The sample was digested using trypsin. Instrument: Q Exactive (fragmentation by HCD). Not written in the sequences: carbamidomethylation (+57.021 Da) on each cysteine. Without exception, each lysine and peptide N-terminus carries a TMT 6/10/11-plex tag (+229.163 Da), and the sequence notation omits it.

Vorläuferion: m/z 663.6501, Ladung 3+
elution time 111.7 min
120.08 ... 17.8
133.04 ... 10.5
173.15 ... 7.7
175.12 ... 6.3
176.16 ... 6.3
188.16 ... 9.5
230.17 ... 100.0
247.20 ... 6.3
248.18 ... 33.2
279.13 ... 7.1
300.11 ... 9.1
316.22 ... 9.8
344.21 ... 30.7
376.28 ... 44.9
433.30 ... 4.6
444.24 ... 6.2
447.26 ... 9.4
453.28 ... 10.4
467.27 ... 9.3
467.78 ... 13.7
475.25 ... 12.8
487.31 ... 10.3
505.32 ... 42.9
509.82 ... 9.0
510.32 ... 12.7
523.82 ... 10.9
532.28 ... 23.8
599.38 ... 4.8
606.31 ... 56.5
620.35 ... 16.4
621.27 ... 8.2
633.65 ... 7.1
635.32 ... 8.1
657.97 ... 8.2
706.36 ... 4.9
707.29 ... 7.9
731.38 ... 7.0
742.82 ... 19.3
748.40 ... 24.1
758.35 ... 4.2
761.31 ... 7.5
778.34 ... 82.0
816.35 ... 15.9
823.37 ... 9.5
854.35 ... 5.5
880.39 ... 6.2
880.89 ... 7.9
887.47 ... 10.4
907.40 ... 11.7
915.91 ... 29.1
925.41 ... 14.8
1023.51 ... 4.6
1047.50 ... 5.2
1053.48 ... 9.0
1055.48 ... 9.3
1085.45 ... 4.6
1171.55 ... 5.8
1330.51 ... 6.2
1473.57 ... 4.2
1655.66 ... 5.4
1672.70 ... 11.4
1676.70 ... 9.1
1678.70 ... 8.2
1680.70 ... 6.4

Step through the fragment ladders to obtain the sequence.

Taking the precursor at m/z 663.6501 with its charge of 3+, we get a neutral mass of 1987.928 Da.

Here is the y series, read from the C-terminus and starting from water plus a proton (19.018):
y1 376.28: +357.26 = K(+229.16)
y2 505.32: +129.04 = E
y3 620.35: +115.03 = D
y4 748.40: +128.05 = Q
Interval from the last y ion to the full peptide (MH+): 1240.54 = a gap (residues unknown)

With a proton (1.007) as the starting point, the b ladder from the N-terminus reads:
b1 344.21: +343.20 = N with the terminal +229.16
b2 475.25: +131.04 = M
b3 532.28: +57.03 = G
b5 778.34: +246.06 = a gap that fits D + M (order open)
b6 925.41: +147.07 = F
b7 1085.45: +160.04 = C(+57.02)

From b 1085.45, y 748.40 and the neutral mass: 156.09 = R

That gives NMG<246.06>FCRQDEK; these steps do not settle the rest.

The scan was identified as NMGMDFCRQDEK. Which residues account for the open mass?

246.06 = MD (calculated 246.067)
Calculated mass 1987.932 Da; observed 1987.928 Da.

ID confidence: firm
Labelled peaks:
120.08: F immonium
133.04: C(cam) immonium
230.17: cleaved tag
316.22: a1
344.21: b1
376.28: y1
444.24: y5-NH3²⁺
447.26: a2
475.25: b2
487.31: y2-H2O
505.32: y2
532.28: b3
606.31: y7²⁺
620.35: y3
621.27: b8²⁺
657.97: precursor-NH3³⁺
731.38: y4-NH3
742.82: b10²⁺
748.40: y4
761.31: b5-NH3
778.34: b5
823.37: y11²⁺
887.47: y5-NH3
907.40: b6-H2O
925.41: b6
1047.50: y6-NH3
1085.45: b7